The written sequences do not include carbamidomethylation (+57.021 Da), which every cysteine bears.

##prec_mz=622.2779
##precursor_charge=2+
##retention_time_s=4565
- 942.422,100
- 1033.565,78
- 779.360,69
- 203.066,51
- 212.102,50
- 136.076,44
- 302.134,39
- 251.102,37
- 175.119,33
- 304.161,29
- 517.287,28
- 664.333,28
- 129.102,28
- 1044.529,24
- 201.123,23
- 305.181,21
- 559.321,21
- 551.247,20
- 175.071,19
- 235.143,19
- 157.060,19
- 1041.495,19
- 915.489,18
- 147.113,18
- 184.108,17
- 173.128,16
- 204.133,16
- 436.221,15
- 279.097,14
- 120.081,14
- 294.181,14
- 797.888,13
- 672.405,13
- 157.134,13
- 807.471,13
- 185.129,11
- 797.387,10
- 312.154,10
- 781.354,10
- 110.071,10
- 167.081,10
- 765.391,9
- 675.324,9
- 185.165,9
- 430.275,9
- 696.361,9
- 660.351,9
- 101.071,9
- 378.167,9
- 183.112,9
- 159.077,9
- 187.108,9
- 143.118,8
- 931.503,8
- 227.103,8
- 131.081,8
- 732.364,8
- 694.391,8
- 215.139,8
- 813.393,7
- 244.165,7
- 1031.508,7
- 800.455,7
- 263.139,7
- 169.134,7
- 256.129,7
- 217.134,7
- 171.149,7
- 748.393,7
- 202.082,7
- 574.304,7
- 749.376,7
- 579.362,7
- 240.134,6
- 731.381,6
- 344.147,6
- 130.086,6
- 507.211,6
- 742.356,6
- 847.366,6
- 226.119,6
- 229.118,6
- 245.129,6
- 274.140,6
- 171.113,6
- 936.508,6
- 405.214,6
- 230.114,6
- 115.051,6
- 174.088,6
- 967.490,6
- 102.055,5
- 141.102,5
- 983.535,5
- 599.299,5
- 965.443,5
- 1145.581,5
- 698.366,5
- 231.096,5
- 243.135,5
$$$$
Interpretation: SDVYDLDMTGK [tentative]; SDVYDIDMTGK [tentative]
Neutral mass: 1242.541 Da
What each peak is (top candidate):
129.102: y1-H2O
130.086: y1-NH3
136.076: Imm-Y
147.113: y1
175.071: a2
187.108: y2-NH3
203.066: b2
204.133: y2
274.140: a3
302.134: b3
305.181: y3
344.147: internal-DLD
378.167: internal-DVY
436.221: y4
507.211: internal-YDLD
551.247: y5
664.333: y6
779.360: y7
942.422: y8
1041.495: y9
Further peaks fit a co-eluting peptide: VTEDQIEAAIR [z=2] - y1 175.119, b2 201.123, y4 430.275, y5 559.321, y6 672.405, y7 800.455, y8 915.489, y9 1044.529, y10 1145.581

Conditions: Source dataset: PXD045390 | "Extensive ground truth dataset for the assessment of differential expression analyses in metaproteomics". The protease used was trypsin. Spectra from Orbitrap Exploris 480, fragmentation method HCD.